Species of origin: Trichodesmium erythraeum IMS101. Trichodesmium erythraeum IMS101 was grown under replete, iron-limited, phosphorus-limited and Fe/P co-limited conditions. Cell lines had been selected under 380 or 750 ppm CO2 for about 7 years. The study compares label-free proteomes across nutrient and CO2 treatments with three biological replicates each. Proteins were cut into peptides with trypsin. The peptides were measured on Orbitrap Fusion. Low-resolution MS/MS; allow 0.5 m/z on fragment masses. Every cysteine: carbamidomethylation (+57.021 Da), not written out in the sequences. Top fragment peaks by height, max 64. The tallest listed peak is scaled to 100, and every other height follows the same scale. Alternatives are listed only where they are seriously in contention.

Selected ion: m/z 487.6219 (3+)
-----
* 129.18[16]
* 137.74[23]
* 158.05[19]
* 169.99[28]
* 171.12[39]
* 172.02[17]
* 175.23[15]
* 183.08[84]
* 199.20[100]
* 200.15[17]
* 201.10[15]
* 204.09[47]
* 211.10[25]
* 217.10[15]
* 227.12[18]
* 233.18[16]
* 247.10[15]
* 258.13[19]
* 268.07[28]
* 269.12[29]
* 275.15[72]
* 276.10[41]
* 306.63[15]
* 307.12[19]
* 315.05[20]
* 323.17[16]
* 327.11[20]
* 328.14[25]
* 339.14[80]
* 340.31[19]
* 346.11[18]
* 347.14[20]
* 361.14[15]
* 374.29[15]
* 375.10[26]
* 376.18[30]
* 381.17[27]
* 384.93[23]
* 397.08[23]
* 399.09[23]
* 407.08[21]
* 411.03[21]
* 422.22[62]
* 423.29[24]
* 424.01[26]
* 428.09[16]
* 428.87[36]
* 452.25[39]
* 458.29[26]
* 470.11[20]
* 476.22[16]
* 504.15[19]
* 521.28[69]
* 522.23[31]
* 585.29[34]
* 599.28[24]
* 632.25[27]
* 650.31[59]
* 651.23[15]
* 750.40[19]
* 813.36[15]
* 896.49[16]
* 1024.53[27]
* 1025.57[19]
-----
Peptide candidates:
1. IIPIGAFVEVFAGK | almost certain
PTMs: none
Monoisotopic mass: 1459.8439 Da
Intensity explained: 33%
From protein: Polyribonucleotide nucleotidyltransferase (pnp, Q115K2)
Residues whose order the peaks leave open: P3-I4, G5-A6, G13-K14
Ion assignments: y2 = 204.09, y3 = 275.15, y4 = 422.22, y5 = 521.28, y6 = 650.31, y7^2 = 375.10, y8 = 896.49, y10 = 1024.53, b2 = 227.12, y3-17 = 258.13, a2 = 199.20, y4 iso1 = 423.29, y5 iso1 = 522.23, y6 iso1 = 651.23, y10 iso1 = 1025.57